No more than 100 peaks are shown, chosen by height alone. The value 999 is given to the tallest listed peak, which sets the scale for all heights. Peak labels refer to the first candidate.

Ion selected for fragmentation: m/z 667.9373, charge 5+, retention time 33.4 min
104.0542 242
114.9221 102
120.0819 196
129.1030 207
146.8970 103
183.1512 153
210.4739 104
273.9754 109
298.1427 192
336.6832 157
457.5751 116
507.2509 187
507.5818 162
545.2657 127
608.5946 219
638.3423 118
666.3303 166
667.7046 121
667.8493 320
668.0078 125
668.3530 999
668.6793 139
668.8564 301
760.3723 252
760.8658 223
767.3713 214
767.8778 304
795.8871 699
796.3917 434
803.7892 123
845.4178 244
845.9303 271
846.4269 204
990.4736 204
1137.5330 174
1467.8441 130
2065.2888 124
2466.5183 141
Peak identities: 104.05: M immonium; 120.08: F immonium; 298.14: internal PEA; 507.25: b14+++; 507.58: b14+++ M+1; 666.33: b12++; 760.37: b14++; 767.37: y13++; 767.88: y13++ M+1; 795.89: b15++; 796.39: b15++ M+1; 845.42: b16++; 990.47: y8; 1137.53: y9
Candidate: HYAHNADRVPAVMGAVIPEAVFSIDEYHAR (0.60)

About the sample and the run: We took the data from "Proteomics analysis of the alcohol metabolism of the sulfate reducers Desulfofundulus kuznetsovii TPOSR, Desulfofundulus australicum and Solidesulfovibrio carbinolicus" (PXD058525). Digestion of the proteins employed trypsin. How were the spectra acquired? On Orbitrap Exploris 480, using HCD.